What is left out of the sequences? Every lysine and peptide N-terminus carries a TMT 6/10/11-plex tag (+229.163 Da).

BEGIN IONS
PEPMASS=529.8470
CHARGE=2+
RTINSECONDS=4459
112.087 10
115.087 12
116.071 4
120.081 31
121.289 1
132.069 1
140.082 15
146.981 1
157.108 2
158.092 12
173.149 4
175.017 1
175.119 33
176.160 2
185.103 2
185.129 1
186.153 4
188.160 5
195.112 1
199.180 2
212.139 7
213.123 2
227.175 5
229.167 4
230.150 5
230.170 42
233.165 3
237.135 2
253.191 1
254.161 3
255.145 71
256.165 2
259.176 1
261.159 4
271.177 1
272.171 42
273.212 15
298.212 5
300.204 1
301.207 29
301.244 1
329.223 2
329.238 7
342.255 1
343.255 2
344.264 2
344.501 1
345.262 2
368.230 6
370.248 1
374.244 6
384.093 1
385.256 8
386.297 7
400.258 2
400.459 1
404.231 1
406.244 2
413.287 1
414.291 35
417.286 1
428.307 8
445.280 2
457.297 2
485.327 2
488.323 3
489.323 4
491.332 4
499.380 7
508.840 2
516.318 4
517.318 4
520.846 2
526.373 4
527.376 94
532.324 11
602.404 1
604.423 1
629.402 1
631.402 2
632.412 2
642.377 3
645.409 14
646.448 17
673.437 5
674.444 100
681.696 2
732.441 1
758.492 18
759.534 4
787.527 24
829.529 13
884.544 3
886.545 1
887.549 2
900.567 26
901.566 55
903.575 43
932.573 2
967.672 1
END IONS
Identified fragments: y1 at 175.119; y2 at 272.171; y3 at 385.256; y4 at 532.324; y5 at 645.409; y6 at 758.492; b1 at 301.207; b2 at 414.291; b3 at 527.376; b4 at 674.444; b5 at 787.527; y1-H2O at 157.108; y1-NH3 at 158.092; y2-H2O at 254.161; y2-NH3 at 255.145; y3-NH3 at 368.230; a1 at 273.212; a2 at 386.297; a3 at 499.380; a4 at 646.448; a5 at 759.534; parent-H2O^2+ at 520.846; int. LL-CO at 199.180; int. LL at 227.175; int. LF-CO at 233.165; int. LF at 261.159; int. LLF at 374.244; imm R-NH3 at 112.087; imm F at 120.081; tag ion at 230.170
Interpretation: ALLFIPR
Reliability: 0.99
PTMs: only the fixed ones
Theoretical neutral mass: 1057.6851 Da
Error: -5.3 ppm
Explained intensity: 67%
Neutral mass: 1057.679 Da
Order taken from the database: none

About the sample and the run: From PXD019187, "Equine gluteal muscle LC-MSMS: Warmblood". Biological source: Equus caballus. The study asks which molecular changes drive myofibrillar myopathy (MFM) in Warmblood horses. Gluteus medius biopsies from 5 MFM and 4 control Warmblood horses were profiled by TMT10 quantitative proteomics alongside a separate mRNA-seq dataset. Sample conditions: strain: Warmblood; material: gluteus medius muscle; mixed groups: myofibrillar myopathy and control horses in one TMT10 set; extract: RIPA buffer protein extract, tryptic peptides. Digestion: trypsin. The experiment used Q Exactive HF as its mass spectrometer.